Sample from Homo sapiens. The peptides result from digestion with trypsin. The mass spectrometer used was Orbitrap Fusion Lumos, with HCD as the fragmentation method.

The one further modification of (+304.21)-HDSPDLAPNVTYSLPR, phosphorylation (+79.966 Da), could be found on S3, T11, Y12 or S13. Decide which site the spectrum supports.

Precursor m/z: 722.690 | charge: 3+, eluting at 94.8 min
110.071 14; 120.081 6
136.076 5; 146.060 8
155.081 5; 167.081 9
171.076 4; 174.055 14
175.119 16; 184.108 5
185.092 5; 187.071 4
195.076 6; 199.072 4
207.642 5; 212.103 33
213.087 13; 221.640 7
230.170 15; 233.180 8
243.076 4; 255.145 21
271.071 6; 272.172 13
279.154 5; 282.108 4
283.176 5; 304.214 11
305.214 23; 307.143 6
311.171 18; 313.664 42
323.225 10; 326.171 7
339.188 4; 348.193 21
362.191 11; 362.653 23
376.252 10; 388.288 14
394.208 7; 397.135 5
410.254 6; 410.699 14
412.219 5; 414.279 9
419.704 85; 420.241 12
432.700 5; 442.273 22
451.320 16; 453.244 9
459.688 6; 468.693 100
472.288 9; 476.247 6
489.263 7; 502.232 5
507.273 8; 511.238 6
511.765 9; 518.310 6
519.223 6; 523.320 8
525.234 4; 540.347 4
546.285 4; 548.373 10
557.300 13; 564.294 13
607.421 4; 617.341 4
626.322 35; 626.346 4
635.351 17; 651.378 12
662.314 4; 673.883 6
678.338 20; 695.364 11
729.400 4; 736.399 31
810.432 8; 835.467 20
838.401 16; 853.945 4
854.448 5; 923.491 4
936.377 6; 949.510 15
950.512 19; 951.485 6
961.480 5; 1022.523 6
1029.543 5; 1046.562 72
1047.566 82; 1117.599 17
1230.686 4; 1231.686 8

S3 carries the modification: (+304.21)-HDS(+79.97)PDLAPNVTYSLPR. When tested against b5(2+) at 468.693, y6 at 736.399 and y9 at 1046.562, the placement at S3 holds and the placement at T11 does not. It is S3, and not Y12, that fits b5(2+) at 468.693, y6 at 736.399 and y9 at 1046.562. The observation of b5(2+) at 468.693, y6 at 736.399 and y9 at 1046.562 is consistent with S3 and inconsistent with S13.

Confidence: 99%
Annotation:
y1 +R 175.12
y2 +P 272.17
y4 +SL 472.29
y5 +Y 635.35
y6 +T 736.40
y7 +V 835.47
y8 +N 949.51
y9 +P 1046.56
y10 +A 1117.60
y11 +L 1230.69
b1 +(+304.21)-H 442.27
b1(2+) 221.64
b2 +D 557.30
b2(2+) 279.15
b3(2+) +S(+79.97) 362.65
b5 +PD 936.38
b5(2+) 468.69
b6(2+) +L 525.23
y2-NH3 255.15
y5-H2O 617.34
y9-NH3 1029.54
b3-H3PO4 626.32
b3-H3PO4(2+) 313.66
b4-H3PO4(2+) 362.19
b5-H3PO4 838.40
b5-H3PO4(2+) 419.70
b5-H2O(2+) 459.69
b6-H3PO4 951.49
b6-H3PO4(2+) 476.25
b7-H3PO4 1022.52
b7-H3PO4(2+) 511.77
a1 414.28
internal PN-CO 184.11
internal PD-CO 185.09
internal PN 212.10
internal PD 213.09
internal PNV 311.17
internal PDL 326.17
internal PNVT 412.22
internal PNVTYS 662.31
imm H 110.07
imm Y 136.08
whole tag 305.21
y9+i 1047.57